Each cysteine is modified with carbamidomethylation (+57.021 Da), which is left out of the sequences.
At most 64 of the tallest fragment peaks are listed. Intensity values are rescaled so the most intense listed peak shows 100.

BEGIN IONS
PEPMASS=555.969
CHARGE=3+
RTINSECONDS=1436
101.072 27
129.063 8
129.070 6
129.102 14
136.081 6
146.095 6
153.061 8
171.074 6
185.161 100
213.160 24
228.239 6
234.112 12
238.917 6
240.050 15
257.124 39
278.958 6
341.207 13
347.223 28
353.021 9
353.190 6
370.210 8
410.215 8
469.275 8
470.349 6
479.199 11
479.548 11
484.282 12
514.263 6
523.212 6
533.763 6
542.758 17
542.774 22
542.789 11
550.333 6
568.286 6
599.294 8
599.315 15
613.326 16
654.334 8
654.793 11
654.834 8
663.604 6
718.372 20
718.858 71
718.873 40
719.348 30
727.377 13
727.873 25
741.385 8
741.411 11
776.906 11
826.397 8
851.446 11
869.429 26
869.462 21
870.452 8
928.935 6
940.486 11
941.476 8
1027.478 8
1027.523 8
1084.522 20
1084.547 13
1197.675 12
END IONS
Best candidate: LVQQLGSAGAQEHLSK
Confidence: firm, 99%
Matched intensity: 63%; Backbone bonds with an ion: 12 of 15; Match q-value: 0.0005; Precursor neutral mass: 1664.885 Da
What each peak is:
mz,ion
101.072,imm Q
129.063,internal AG
129.102,y1-H2O
185.161,a2
213.160,b2
257.124,internal QQ
341.207,b3
347.223,y3
370.210,internal QQL
469.275,b4
484.282,y4
514.263,y10 2+
533.763,y11-H2O 2+
542.774,y11 2+
599.315,y12 2+
613.326,y5
654.334,y13-H2O 2+
654.834,y13-NH3 2+
718.372,y14-H2O 2+
718.858,y14-NH3 2+
719.348,y14-NH3 2+ iso1
727.377,y14 2+
741.385,y6
776.906,y15 2+
851.446,y8-H2O
869.462,y8
870.452,y8 iso1
940.486,y9
941.476,y9 iso1
1027.523,y10
1084.547,y11

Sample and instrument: The sample was prepared from Vitis vinifera. Recorded for this sample: material: leaf apoplastic fluid; extract: apoplastic proteins, methanol/ammonium acetate precipitated, in-gel trypsin digest. enzyme=trypsin. Measured on TripleTOF 6600.